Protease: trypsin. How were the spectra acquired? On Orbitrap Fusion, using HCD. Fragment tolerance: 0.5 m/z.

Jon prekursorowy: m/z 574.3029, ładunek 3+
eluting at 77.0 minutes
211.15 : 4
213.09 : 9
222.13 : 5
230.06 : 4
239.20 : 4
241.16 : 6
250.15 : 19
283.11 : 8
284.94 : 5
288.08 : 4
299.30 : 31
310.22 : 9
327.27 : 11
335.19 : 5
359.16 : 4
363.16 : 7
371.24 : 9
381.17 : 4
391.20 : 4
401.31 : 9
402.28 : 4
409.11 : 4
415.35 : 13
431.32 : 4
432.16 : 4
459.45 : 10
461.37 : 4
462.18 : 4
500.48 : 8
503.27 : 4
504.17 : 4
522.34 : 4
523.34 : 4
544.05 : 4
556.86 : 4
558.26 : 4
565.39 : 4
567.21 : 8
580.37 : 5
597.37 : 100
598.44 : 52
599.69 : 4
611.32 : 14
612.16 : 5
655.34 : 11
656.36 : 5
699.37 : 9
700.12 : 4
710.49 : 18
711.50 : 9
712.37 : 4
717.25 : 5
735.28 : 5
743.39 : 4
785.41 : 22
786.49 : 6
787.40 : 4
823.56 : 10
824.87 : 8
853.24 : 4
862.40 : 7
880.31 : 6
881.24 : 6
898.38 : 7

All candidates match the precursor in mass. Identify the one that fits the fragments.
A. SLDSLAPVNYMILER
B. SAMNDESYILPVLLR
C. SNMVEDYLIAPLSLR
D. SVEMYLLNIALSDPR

Option B. Matched b and y fragment ions: 1 for A, 9 for B, 5 for C and 0 for D.

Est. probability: 0.99
Annotated peaks: 401.31 = y3; 500.48 = y4; 597.37 = y5; 299.30 = y5++; 710.49 = y6; 823.56 = y7; 735.28 = b7; 898.38 = b8; 611.32 = b11++; 580.37 = y5-NH3; 880.31 = b8-H2O; 402.28 = y3 iso1; 598.44 = y5 iso1; 711.50 = y6 iso1